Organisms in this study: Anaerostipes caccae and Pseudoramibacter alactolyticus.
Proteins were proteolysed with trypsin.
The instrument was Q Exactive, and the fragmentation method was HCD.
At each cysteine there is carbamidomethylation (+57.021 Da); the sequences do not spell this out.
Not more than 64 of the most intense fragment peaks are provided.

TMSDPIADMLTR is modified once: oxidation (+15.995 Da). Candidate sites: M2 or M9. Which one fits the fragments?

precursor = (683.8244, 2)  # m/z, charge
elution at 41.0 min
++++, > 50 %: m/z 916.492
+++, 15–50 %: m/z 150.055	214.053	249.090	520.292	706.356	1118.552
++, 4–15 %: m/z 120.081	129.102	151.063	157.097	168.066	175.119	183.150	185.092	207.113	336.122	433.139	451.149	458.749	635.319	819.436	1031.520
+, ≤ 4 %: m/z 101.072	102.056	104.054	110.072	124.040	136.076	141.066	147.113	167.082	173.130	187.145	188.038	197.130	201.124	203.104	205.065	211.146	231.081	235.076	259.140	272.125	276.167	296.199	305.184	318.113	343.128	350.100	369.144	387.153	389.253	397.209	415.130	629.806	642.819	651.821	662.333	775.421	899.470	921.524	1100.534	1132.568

The position is M2, as in TM(ox)SDPIADMLTR. When tested against b_2 at 249.090, y_8 at 916.492 and y_10 at 1118.552, the placement at M2 holds and the placement at M9 does not.

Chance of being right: 99%
Explained peaks:
- M immonium, 104.054
- y_1, 175.119
- PI-CO internal, 183.150
- b_2-CH4SO, 185.092
- PI internal, 211.146
- b_2-H2O, 231.081
- M(ox)S internal, 235.076
- b_2, 249.090
- y_2-NH3, 259.140
- b_3-CH4SO, 272.125
- y_2, 276.167
- b_3-H2O, 318.113
- b_3, 336.122
- M(ox)SD internal, 350.100
- b_4-CH4SO, 387.153
- y_3, 389.253
- DPIA internal, 397.209
- b_4-H2O, 433.139
- b_4, 451.149
- y_8^2, 458.749
- y_4, 520.292
- y_5, 635.319
- p-CH4SO^2, 651.821
- y_6, 706.356
- y_7, 819.436
- y_8-NH3, 899.470
- y_8, 916.492
- y_9, 1031.520
- y_10-H2O, 1100.534
- y_10, 1118.552